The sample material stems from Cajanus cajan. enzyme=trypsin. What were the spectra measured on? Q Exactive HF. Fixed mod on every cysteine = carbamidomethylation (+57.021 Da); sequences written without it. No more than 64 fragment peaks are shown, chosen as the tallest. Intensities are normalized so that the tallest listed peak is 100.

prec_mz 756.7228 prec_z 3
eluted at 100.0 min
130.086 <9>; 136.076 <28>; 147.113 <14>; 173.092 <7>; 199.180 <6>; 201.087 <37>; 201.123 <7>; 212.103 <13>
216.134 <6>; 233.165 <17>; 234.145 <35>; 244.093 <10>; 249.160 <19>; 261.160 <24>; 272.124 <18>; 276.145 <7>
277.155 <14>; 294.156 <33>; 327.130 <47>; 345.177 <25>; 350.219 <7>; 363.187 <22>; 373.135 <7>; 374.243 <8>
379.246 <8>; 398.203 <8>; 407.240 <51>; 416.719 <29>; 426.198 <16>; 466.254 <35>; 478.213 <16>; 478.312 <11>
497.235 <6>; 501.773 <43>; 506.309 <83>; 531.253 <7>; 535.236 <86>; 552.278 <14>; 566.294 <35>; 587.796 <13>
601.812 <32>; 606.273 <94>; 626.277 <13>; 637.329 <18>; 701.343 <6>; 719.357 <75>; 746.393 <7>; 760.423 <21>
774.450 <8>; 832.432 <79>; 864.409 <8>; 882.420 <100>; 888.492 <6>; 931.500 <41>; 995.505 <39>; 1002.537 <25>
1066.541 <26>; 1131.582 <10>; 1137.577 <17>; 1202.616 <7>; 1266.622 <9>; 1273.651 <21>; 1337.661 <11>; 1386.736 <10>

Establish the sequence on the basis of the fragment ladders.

The 3+ precursor ion, m/z 756.7228, has neutral mass 2267.147 Da.

y ladder, starting at 19.018 for water plus a proton, read from the C-terminus:
y1 147.113: +128.095 = K
y2 234.145: +87.032 = S
y3 363.187: +129.042 = E
y4 478.213: +115.026 = D
y5 535.236: +57.023 = G
y6 606.273: +71.037 = A
y7 719.357: +113.084 = L/I
y8 882.420: +163.063 = Y
y9 995.505: +113.085 = L/I
y10 1066.541: +71.036 = A
y11 1137.577: +71.036 = A
y12 1266.622: +129.045 = E
y13 1337.661: +71.039 = A
Step from the final y ion to the whole peptide (MH+): 930.49 = a gap, left open

We read the b series from the N-terminus, starting from a proton (1.007):
b 294.156: +293.149 = a gap that fits H + R (order open)
b 407.240: +113.084 = L/I
b 506.309: +99.069 = V
b 832.432: +326.123 = perhaps Y + Y
b 931.500: +99.068 = V
b 1002.537: +71.037 = A
b 1131.582: +129.045 = E
b 1202.616: +71.034 = A
b 1273.651: +71.035 = A
b 1386.736: +113.085 = L/I

From these steps alone: (293.149 Da)LV(326.123 Da)VAEAALYLAGDESK. Read L as L or I.

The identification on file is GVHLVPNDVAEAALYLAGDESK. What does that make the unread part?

Gap 293.149 -> GVH (293.149)
Gap 326.123 -> PND (326.123)
The whole peptide comes to 2267.143 Da, against 2267.147 measured.

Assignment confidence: confident
Assignments:
882.420  y8
606.273  y6
535.236  y5
506.309  b5
832.432  b8
719.357  y7
407.240  b4
327.130  int PND
501.773  b10 2+
931.500  b9
995.505  y9
201.087  int AE
234.145  y2
466.254  b9 2+
566.294  b11 2+
294.156  b3
601.812  b12 2+
416.719  b8 2+
136.076  imm. Y
1066.541  y10
1002.537  b10
345.177  y3-H2O
363.187  y3
1273.651  b13
249.160  int LY-CO
272.124  int AEA
637.329  b13 2+
1137.577  y11
478.213  y4
426.198  int VPND
277.155  int LY
147.113  y1
212.103  int PN
626.277  int PNDVAE
478.312  a5
1337.661  y13
244.093  int AGD
1131.582  b11
1386.736  b14
1266.622  y12
130.086  y1-NH3
864.409  y8-H2O
379.246  a4
373.135  int AGDE
350.219  int VHL
173.092  y3-H2O 2+
1202.616  b12
276.145  b3-H2O
701.343  y7-H2O
497.235  int PNDVA
216.134  y2-H2O